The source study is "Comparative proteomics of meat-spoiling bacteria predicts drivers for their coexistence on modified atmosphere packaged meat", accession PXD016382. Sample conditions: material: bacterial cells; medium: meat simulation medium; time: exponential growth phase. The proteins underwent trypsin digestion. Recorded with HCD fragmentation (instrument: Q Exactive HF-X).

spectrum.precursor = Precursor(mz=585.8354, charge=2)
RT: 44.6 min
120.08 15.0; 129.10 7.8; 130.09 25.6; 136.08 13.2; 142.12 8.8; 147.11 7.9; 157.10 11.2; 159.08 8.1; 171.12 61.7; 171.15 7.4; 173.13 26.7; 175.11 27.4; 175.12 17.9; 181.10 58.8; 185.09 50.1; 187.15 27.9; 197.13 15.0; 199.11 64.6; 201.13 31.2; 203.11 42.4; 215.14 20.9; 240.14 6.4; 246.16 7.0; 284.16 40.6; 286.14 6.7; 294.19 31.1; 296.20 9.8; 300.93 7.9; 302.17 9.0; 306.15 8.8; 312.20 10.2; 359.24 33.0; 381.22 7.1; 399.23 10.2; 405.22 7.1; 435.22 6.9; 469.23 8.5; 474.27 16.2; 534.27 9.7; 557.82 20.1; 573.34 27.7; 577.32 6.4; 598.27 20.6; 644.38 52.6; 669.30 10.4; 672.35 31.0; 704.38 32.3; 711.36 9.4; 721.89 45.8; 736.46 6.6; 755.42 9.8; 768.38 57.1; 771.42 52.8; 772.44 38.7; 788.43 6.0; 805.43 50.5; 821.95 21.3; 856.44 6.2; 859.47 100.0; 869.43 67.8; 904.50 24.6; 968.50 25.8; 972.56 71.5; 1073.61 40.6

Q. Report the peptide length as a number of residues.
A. Residue count: 11.

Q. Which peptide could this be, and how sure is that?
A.
- PTLSQAVDIAR	0.99

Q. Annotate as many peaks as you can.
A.
  175.12 y1 +R
  246.16 y2 +A
  359.24 y3 +I
  474.27 y4 +D
  573.34 y5 +V
  644.38 y6 +A
  772.44 y7 +Q
  859.47 y8 +S
  972.56 y9 +L
  1073.61 y10 +T
  199.11 b2 +PT
  312.20 b3 +L
  399.23 b4 +S
  755.42 y7-NH3
  181.10 b2-H2O
  294.19 b3-H2O
  381.22 b4-H2O
  171.12 a2
  577.32 prec-NH3++
  173.13 int LS-CO
  187.15 int TL-CO
  197.13 int TL-H2O
  201.13 int LS
  215.14 int TL
  284.16 int TLS-H2O
  286.14 int AVD
  302.17 int TLS

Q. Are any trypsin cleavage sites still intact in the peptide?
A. Zero.

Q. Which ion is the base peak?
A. The signal at m/z 859.47 is annotated y8: the last 8 residues (SQAVDIAR), charge 1+.

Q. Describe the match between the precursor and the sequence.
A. A theoretical m/z of 585.8275 puts the error at +13.5 ppm.

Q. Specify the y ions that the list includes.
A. y1, y2, y3, y4, y5, y6, y7, y8, y9 and y10.